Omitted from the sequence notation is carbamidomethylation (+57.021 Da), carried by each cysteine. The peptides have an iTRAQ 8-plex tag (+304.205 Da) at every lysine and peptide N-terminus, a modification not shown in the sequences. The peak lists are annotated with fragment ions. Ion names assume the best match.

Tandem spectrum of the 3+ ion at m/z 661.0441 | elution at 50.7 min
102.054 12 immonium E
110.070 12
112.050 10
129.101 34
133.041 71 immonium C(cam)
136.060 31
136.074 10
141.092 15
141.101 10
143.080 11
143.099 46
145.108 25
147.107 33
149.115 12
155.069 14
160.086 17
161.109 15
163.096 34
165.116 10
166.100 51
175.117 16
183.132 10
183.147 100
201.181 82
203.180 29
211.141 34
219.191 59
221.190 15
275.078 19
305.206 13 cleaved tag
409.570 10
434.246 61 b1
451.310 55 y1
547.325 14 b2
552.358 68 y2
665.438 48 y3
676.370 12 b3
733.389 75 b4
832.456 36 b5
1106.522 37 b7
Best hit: ELEGVCNPIITK, 0.99
Calculated mass: 1980.1175 Da | Mass error: -3.6 ppm | Intensity explained: 40% | Bonds covered: 9 of 11 | Protein match: Heat shock 70 kDa protein cognate 4 (Hsc70-4, P11147) | Location: 598-609 | Species: Drosophila melanogaster | Precursor neutral mass: 1980.110 Da

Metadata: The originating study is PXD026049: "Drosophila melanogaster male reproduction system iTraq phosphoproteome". Sample from Drosophila melanogaster. Sample details: material: male reproductive system (testis, accessory gland, ejaculatory duct, ejaculatory bulb); extract: TiO2 phosphopeptide enrichment; mixed conditions: Wolbachia wMel-infected and uninfected males, 3 replicates each. Proteolysis: trypsin. Setup: Q Exactive HF, HCD.